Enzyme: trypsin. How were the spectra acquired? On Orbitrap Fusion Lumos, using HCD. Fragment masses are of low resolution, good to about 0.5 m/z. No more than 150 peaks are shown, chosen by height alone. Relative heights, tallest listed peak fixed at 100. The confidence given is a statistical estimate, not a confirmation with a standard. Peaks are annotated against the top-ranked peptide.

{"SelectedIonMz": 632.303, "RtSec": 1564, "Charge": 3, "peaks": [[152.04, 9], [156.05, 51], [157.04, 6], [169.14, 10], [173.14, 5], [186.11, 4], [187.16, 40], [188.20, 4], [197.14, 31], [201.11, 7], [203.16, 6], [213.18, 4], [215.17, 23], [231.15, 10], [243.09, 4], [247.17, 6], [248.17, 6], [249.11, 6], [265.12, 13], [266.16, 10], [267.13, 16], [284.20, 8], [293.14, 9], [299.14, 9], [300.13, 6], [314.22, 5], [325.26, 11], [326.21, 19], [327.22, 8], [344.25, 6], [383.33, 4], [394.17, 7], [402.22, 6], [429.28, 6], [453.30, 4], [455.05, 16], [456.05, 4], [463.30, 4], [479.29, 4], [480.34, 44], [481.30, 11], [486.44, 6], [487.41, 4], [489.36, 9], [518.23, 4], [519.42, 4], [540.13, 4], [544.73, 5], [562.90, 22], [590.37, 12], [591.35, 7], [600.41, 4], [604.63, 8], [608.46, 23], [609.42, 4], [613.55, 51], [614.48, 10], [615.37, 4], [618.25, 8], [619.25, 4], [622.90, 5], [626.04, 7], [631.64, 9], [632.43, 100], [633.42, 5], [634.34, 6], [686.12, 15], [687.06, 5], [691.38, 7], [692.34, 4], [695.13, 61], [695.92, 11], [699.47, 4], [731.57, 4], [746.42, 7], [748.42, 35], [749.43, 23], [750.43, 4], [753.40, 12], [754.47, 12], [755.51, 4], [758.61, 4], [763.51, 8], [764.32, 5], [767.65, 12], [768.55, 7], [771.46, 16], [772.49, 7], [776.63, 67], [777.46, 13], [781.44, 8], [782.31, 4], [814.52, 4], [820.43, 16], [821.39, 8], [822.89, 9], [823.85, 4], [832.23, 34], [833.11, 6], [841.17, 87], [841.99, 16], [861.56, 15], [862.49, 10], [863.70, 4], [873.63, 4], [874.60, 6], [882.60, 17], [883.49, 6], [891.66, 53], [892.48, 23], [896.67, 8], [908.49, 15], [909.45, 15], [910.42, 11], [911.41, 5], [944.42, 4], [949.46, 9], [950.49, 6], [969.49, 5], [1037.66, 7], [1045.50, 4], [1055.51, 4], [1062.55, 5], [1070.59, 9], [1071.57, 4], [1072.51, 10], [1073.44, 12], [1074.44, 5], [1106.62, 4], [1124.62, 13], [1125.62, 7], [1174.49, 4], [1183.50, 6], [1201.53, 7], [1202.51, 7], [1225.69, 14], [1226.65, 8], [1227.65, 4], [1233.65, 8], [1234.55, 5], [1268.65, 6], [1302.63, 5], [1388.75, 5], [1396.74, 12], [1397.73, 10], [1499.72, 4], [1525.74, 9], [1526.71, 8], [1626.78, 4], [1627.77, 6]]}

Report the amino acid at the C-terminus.
Histidine, H.

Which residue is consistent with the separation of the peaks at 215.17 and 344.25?
The peaks are 129.08 apart, matching glutamate (E) with residue mass 129.04.

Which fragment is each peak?
156.05 y1; 284.20 y2; 383.33 y3; 480.34 y4; 608.46 y5; 908.49 y7; 455.05 y7++; 1037.66 y8; 519.42 y8++; 1225.69 y10; 613.55 y10++; 1388.75 y11; 695.13 y11++; 776.63 y12++; 841.17 y13++; 891.66 y14++; 215.17 b2; 344.25 b3; 267.13 y2-NH3; 463.30 y4-NH3; 590.37 y5-H2O; 754.47 y6-NH3; 882.60 y14-H2O++; 197.14 b2-H2O; 326.21 b3-H2O; 489.36 b4-H2O; 969.49 b8-H2O; 861.56 b14-H2O++; 187.16 a2; 562.90 b9++ or y9++; 753.40 b6-H2O or y6-H2O; 771.46 y6 or b6; 1124.62 y9 or b9; 481.30 y4 isotope; 609.42 y5 isotope; 755.51 y6-NH3 isotope; 1226.65 y10 isotope

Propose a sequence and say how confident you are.
LTEYYTSEHYKPVQH (prob. 99%)

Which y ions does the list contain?
y1, y2, y3, y4, y5, y7, y8, y10, y11, y12, y13 and y14.

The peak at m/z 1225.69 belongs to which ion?
m/z 1225.69 is assigned as y10, that is, the last 10 residues (TSEHYKPVQH), charge 1+.